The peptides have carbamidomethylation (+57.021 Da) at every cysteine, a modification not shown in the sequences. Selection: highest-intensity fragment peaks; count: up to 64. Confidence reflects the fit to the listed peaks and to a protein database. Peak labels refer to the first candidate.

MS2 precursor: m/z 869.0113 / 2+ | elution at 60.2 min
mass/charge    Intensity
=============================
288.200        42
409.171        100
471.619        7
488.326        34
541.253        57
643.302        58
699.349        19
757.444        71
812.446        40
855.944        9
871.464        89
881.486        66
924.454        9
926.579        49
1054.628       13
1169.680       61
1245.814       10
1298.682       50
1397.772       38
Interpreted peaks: {"y_2": 288.20, "y_4": 488.33, "y_9": 1054.63, "y_11": 1298.68, "y_12": 1397.77, "b_7": 812.45}
Match: LLIVEDEPNLLSILR, probability 90%
Modifications: none; Precursor error: -0.2 ppm; Share of listed intensity explained: 26%

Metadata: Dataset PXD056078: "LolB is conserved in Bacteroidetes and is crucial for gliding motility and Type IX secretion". The sample under study is from Flavobacterium johnsoniae. The protease here was trypsin. Instrument used: timsTOF Pro.